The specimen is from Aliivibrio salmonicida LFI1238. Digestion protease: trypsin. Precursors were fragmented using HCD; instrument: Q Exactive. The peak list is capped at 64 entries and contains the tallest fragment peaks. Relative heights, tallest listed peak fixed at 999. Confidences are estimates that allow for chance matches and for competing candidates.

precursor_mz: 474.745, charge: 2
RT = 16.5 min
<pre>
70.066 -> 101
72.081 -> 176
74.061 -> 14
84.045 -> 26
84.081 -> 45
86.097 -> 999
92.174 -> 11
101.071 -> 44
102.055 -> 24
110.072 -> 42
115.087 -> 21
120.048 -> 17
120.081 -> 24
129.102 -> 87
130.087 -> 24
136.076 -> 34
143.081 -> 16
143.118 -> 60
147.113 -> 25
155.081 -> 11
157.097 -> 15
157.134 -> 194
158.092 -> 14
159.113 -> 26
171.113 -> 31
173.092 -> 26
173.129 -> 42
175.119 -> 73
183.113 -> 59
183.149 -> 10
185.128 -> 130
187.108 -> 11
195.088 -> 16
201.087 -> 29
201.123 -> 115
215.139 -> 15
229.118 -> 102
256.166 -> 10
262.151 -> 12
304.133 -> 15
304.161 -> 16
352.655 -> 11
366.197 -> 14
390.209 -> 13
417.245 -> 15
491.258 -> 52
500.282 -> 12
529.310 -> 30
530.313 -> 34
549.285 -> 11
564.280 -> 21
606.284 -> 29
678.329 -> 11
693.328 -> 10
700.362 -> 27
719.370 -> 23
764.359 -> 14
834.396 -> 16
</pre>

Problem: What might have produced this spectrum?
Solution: {"LAAEM(+15.99)LER": "99%"}

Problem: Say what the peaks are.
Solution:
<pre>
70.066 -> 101 ?
72.081 -> 176 ?
74.061 -> 14 ?
84.045 -> 26 imm(E-H2O)
84.081 -> 45 ?
86.097 -> 999 imm(L/I)
92.174 -> 11 ?
101.071 -> 44 ?
102.055 -> 24 imm(E)
110.072 -> 42 ?
115.087 -> 21 internal AA-CO
120.048 -> 17 ?
120.081 -> 24 ?
129.102 -> 87 ?
130.087 -> 24 ?
136.076 -> 34 ?
143.081 -> 16 internal AA
143.118 -> 60 ?
147.113 -> 25 ?
155.081 -> 11 ?
157.097 -> 15 ?
157.134 -> 194 a2
158.092 -> 14 y1-NH3
159.113 -> 26 ?
171.113 -> 31 ?
173.092 -> 26 internal AE-CO
173.129 -> 42 ?
175.119 -> 73 y1
183.113 -> 59 ?
183.149 -> 10 ?
185.128 -> 130 b2
187.108 -> 11 ?
195.088 -> 16 ?
201.087 -> 29 internal AE
201.123 -> 115 ?
215.139 -> 15 ?
229.118 -> 102 ?
256.166 -> 10 b3
262.151 -> 12 ?
304.133 -> 15 ?
304.161 -> 16 y2
352.655 -> 11 ?
366.197 -> 14 ?
390.209 -> 13 ?
417.245 -> 15 y3
491.258 -> 52 ?
500.282 -> 12 y4-CH4SO
529.310 -> 30 ?
530.313 -> 34 ?
549.285 -> 11 ?
564.280 -> 21 y4
606.284 -> 29 ?
678.329 -> 11 ?
693.328 -> 10 y5
700.362 -> 27 y6-CH4SO
719.370 -> 23 ?
764.359 -> 14 y6
834.396 -> 16 ?
</pre>
Probably mixed in: LDLDTQSR/2 at m/z 474.24, with b2 229.118, y2 262.151, y3 390.209, y4 491.258, y5 606.284, y6 719.370, y7 834.396